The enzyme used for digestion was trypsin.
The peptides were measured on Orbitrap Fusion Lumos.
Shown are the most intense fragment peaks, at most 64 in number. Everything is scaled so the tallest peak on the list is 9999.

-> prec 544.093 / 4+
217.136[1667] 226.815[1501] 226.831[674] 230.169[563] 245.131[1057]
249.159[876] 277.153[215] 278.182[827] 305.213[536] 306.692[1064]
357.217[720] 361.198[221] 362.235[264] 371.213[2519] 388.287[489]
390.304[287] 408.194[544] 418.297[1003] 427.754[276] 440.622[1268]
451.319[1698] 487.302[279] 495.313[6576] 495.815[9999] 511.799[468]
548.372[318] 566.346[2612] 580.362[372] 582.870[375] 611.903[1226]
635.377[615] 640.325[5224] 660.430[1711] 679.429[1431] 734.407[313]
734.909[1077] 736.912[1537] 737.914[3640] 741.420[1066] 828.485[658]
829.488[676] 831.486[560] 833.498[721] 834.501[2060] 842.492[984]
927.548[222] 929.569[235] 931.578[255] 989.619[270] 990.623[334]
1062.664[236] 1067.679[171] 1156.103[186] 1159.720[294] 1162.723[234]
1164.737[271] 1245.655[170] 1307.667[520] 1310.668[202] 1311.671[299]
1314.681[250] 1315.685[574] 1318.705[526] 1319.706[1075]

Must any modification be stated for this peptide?
Affirmative: a TMTpro tag on the N-terminus, a TMTpro tag on K8 and a TMTpro tag on K11.

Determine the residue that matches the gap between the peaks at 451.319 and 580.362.
Gap: 129.043 | Match: glutamate (E) | Residue mass: 129.043

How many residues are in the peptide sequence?
Residues: 11.

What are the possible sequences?
(+304.21)-IHGEIPPK(+304.21)LEK(+304.21) - confident

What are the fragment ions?
b_2++ 278.182, tag ion 305.213, b_3++ 306.692, b_4++ 371.213, a_1 390.304, b_1 418.297, b_5++ 427.754, y_6+++ 440.622, y_1 451.319, y_2 580.362, y_5++ 611.903, y_6++ 660.430, b_4 741.420

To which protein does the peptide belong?
Ribosomal RNA small subunit methyltransferase G 1 (rsmG1, Q6MQY9), residues 121 to 131.